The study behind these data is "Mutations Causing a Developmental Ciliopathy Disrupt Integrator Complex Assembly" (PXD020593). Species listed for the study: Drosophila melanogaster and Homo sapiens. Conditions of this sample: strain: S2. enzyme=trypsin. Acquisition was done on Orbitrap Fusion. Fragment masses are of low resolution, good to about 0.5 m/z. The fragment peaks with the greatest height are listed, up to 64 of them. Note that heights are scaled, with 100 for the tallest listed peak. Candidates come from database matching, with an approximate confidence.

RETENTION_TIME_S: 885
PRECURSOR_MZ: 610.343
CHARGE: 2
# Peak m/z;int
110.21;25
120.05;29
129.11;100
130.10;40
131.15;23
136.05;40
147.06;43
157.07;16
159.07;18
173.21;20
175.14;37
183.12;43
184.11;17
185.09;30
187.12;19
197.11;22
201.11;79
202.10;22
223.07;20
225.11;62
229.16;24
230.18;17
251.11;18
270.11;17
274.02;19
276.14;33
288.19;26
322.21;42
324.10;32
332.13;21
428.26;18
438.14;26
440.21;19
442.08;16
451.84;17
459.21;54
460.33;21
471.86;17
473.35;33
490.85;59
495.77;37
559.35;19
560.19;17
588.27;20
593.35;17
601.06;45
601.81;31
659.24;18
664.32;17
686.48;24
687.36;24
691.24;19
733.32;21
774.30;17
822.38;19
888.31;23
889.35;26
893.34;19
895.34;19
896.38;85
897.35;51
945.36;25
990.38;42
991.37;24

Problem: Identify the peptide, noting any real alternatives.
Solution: {"HSVPLGGIPSGAK": "near certain"}

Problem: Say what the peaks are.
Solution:
- 129.11: y1-H2O
- 147.06: y1
- 197.11: a2
- 201.11: y2-NH3
- 225.11: b2
- 324.10: b3
- 459.21: y5
- 460.33: y5 isotope
- 473.35: b10++
- 601.06: prec-H2O++
- 686.48: y8
- 896.38: y10
- 897.35: y10 isotope
- 945.36: b10

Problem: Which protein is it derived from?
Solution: Protein encore (enc, Q8MSX1, Drosophila melanogaster), residues 1477 to 1489.

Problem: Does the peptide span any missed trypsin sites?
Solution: None were missed.

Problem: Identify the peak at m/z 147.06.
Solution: m/z 147.06 is due to y1, that is, the last residue (K), charge 1+.

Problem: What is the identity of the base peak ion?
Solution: m/z: 129.11 | Ion: y1-H2O | Description: the last residue (K), charge 1+ after loss of water